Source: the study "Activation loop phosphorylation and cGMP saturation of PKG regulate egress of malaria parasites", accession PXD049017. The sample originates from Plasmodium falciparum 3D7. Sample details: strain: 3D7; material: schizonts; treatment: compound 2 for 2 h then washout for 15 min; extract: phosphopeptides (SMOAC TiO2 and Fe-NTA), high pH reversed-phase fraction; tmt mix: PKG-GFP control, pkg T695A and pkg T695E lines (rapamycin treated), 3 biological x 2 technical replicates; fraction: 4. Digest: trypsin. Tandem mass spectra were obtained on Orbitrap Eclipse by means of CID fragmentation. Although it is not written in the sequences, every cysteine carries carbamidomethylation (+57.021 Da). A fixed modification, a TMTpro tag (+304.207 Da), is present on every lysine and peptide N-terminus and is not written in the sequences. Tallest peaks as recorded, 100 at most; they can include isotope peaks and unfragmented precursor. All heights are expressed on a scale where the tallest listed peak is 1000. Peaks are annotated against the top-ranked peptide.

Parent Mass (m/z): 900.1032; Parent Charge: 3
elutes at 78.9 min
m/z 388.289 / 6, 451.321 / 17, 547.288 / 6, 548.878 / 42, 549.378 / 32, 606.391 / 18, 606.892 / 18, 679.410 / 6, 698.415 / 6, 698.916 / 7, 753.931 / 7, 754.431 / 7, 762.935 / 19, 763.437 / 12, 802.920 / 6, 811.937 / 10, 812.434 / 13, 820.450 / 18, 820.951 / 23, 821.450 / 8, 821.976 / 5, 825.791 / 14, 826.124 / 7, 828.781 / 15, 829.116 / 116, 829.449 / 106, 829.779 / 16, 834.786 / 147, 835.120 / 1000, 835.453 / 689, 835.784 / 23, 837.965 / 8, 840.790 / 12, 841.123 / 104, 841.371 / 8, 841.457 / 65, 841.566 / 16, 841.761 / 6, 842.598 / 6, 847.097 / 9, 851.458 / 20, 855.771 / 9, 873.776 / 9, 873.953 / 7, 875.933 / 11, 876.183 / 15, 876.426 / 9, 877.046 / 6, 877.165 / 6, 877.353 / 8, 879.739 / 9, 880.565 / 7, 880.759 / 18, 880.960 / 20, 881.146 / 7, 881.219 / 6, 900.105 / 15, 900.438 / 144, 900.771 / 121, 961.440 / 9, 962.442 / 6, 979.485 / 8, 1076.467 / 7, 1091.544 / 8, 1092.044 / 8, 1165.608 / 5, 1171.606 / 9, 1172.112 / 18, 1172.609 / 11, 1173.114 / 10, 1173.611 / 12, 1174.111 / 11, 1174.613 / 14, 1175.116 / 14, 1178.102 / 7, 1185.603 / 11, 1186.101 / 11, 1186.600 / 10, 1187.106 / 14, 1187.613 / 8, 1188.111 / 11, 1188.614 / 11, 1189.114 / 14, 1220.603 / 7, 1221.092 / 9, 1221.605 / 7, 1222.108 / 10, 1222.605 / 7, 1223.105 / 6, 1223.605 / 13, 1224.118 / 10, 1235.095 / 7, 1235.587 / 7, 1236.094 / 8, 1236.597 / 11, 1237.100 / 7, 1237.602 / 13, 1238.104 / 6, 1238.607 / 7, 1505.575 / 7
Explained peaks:
y1+ 451.321
y4++ 548.878
y5++ 606.391
y8++ 811.937
b3+ 679.410
b5+ 961.440
b6+ 1076.467
y7-H3PO4++ 698.415
y8-H3PO4++ 762.935
y8-H2O++ 802.920
y9-H3PO4++ 820.450
y13-H3PO4++ 1091.544
p+++ 900.105
y4++ isotope 549.378
y5++ isotope 606.892
y7-H3PO4++ isotope 698.916
y8-H3PO4++ isotope 763.437
y8++ isotope 812.434
y9-H3PO4++ isotope 820.951
y9-H3PO4++ 2nd isotope 821.450
b5+ isotope 962.442
y13-H3PO4++ isotope 1092.044
Peptide candidates:
- NLFS[+79.9663]DDES[+79.9663]DDGRKK: 0.90
Monoisotopic mass: 2697.2870 Da | Precursor error: +0.3 ppm | Share of listed intensity explained: 9% | Bonds covered: 6 of 13 | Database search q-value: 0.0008 | From protein: Replication factor C subunit 1 (PF3D7_0219600, O96271) | Protein positions: 7-20